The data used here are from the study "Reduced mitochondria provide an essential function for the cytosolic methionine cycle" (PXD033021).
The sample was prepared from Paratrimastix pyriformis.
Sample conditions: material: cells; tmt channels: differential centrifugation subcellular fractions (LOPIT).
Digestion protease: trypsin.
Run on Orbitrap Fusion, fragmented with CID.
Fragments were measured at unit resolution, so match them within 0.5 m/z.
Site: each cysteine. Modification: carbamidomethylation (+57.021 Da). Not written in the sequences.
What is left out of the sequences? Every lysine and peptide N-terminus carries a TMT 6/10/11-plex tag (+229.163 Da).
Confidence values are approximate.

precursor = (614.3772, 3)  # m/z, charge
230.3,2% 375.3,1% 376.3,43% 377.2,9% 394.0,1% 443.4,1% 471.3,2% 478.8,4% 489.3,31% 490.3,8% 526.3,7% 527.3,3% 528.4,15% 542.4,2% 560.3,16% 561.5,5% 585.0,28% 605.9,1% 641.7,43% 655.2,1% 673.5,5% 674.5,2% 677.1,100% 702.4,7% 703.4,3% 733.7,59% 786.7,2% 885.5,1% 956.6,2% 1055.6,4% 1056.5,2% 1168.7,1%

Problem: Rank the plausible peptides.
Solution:
#1 NLPTDDAVLLALK [99%]

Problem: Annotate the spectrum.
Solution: 677.1 (b11^2), 733.7 (b12^2), 641.7 (b10^2), 376.3 (y1), 489.3 (y2), 585.0 (b9^2 or y9-H2O^2), 560.3 (y3), 528.4 (b8^2), 377.2 (y1+i), 490.3 (y2+i), 526.3 (a3), 561.5 (y3+i), 673.5 (y4), 1055.6 (b8), 542.4 (y3-H2O), 674.5 (y4+i), 471.3 (y2-H2O), 1056.5 (b8+i), 1168.7 (b9)

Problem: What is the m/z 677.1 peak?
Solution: The m/z 677.1 peak is b11^2, meaning the first 11 residues (NLPTDDAVLLA), charge 2+.

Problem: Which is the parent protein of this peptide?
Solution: Proteasome subunit alpha type (PAPYR_8417, A0ABQ8UFB7), residues 180 to 192.

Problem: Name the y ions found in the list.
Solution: y1, y2, y3 and y4.